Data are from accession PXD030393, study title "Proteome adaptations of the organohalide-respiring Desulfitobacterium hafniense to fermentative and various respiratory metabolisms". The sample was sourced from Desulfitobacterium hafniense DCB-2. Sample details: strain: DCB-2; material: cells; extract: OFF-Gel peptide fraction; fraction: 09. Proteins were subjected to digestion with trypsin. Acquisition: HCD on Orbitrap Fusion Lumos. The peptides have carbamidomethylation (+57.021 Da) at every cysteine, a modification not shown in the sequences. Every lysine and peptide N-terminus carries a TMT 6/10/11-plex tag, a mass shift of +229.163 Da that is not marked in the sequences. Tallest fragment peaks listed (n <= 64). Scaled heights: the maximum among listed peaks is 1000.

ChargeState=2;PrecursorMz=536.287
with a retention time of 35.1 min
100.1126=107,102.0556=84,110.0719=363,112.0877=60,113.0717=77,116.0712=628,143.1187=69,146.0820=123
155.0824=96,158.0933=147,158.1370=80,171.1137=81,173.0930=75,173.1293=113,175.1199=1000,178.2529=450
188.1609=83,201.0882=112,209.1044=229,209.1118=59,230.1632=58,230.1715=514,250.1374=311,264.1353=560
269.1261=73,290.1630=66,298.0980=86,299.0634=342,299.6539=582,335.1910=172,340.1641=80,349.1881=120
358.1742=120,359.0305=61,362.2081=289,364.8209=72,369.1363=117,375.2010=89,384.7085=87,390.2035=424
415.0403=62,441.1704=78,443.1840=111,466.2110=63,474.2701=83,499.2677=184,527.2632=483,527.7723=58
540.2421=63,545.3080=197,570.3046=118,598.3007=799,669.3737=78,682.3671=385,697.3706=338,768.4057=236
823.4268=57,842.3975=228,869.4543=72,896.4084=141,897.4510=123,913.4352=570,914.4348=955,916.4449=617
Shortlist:
#1 CHAVAER, 99%
Mods: only the fixed ones | Monoisotopic mass: 1070.5494 Da | Bonds covered: 6 of 6 | Source protein: Diguanylate cyclase (Dhaf_4666, B8FXR2) | Protein's organism: Desulfitobacterium hafniense | Residues whose order the peaks leave open: none
Ion assignments: 175.12 is y1, 375.20 is y3, 474.27 is y4, 545.31 is y5, 682.37 is y6, 390.20 is b1, 527.26 is b2, 598.30 is b3, 697.37 is b4, 349.19 is b4++, 768.41 is b5, 384.71 is b5++, 897.45 is b6, 158.09 is y1-NH3, 358.17 is y3-NH3, 362.21 is a1, 499.27 is a2, 570.30 is a3, 669.37 is a4, 869.45 is a6, 527.77 is precursor-NH3++, 102.06 is immonium E, 110.07 is immonium H, 112.09 is immonium R-NH3, 230.17 is intact tag